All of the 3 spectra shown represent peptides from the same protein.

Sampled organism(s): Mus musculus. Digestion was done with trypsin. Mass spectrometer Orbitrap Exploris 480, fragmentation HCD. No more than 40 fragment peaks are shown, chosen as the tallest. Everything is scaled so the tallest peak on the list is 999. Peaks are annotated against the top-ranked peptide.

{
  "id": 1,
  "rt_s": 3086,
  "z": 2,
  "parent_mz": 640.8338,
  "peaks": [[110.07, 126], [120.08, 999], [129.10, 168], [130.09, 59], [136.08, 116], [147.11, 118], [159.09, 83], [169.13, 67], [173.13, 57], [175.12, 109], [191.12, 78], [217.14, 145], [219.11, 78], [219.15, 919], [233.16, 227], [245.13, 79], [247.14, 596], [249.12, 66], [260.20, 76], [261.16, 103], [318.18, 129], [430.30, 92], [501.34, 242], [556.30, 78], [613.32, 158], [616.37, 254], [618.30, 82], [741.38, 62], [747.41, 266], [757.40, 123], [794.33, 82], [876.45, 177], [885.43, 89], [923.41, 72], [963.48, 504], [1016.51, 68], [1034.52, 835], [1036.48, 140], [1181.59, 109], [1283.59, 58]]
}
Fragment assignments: y1 at 147.11; y2 at 260.20; y4 at 430.30; y5 at 501.34; y6 at 616.37; y7 at 747.41; y8 at 876.45; y9 at 963.48; y10 at 1034.52; y11 at 1181.59; b2 at 247.14; b3 at 318.18; y1-18 at 129.10; y1-17 at 130.09; y10-18 at 1016.51; a2 at 219.15; int(FA-28) at 191.12; int(FA) at 219.11; immonium F at 120.08
Possible sequences:
- VFASEMN[Deamidated]AGIIK: 0.99

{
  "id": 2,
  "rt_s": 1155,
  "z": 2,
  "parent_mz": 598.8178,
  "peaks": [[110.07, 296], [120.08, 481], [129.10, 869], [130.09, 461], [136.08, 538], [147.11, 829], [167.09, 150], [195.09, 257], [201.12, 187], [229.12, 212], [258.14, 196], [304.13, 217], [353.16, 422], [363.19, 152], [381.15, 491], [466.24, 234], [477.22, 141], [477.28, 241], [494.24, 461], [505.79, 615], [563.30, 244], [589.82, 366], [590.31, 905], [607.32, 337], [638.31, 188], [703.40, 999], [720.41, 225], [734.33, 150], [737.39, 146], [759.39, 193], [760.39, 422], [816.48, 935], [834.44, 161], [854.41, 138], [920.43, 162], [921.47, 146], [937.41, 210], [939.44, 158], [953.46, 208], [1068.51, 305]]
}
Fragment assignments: y1 at 147.11; y3 at 363.19; y4 at 477.22; y5 at 590.31; y6 at 703.40; y7 at 816.48; y8^2 at 477.28; y9^2 at 505.79; y10^2 at 563.30; b4 at 381.15; b5 at 494.24; b6 at 607.32; b7 at 720.41; b8 at 834.44; b9 at 921.47; y1-18 at 129.10; y1-17 at 130.09; y2-18 at 258.14; a4 at 353.16; a5 at 466.24; p-18^2 at 589.82; int(GH-28) at 167.09; int(GH) at 195.09; immonium H at 110.07
Possible sequences:
- AN[Deamidated]GHLLLNSEK: 0.99

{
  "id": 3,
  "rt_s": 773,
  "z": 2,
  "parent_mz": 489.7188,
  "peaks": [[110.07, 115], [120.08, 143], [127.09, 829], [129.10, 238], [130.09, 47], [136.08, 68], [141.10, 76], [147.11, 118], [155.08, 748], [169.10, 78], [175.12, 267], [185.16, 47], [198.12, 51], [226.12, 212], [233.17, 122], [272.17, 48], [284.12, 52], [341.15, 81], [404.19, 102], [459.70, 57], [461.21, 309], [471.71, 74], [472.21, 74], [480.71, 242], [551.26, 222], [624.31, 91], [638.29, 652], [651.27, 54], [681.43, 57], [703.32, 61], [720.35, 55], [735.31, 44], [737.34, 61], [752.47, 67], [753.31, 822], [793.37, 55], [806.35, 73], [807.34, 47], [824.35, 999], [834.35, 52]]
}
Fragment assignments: y1 at 175.12; y3 at 404.19; y4 at 551.26; y5 at 638.29; y6 at 753.31; y7 at 824.35; y8^2 at 461.21; b2 at 155.08; b3 at 226.12; b4 at 341.15; y6-18 at 735.31; y7-18 at 806.35; a2 at 127.09; a3 at 198.12; p-18^2 at 480.71; int(PA-28) at 141.10; int(PA) at 169.10; int(PAD) at 284.12; immonium F at 120.08
Possible sequences:
- GPADSFNDR: 0.99

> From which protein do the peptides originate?
Leucine--tRNA ligase, cytoplasmic (Lars1, Q8BMJ2).

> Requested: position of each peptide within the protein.
ANGHLLLNSEK (708-718), GPADSFNDR (789-797), VFASEMNAGIIK (798-809).

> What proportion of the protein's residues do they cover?
Residues covered: 32; residues in the protein: 1178; coverage: 3%.